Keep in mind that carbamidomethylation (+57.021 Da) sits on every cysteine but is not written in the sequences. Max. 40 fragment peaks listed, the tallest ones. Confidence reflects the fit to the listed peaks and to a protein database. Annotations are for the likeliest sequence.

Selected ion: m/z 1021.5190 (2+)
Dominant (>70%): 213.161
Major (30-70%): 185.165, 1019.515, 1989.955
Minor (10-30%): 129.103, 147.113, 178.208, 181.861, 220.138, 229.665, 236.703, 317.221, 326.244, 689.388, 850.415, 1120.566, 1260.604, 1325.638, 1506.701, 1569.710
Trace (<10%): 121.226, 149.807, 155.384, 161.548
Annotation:
y1: 147.113
y3: 317.221
y7: 689.388
y10: 1019.515
y11: 1120.566
y16: 1569.710
b2: 213.161
b3: 326.244
y1-H2O: 129.103
a2: 185.165
Peptide matches:
- IVIFGSTGM(ox)TGLCATEAAVK | high
Mods: oxidation on M9; Monoisotopic mass: 2041.0224 Da; Share of listed intensity explained: 61%; Bonds covered: 8 of 19; Source protein: Flavin reductase (NADPH) (LOC113504959, A0A7E5WRL5); Position in protein: 4-23; Precursor neutral mass: 2041.023 Da; Residues the ladder does not order: I1-V2, G5-M9, G11-C13, A14-A17, A18-V19

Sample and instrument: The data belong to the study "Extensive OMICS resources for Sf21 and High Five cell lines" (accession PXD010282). Species listed for the study: Spodoptera frugiperda and Trichoplusia ni. Conditions of this sample: strain: High Five; material: cells; extract: tryptic peptides, high pH reversed-phase prefractionated; method: MaxQuant Andromeda peak list, HCD FTMS. Proteolytic enzyme: trypsin. Fragments with a clear isotope pattern were recalculated as singly charged ions.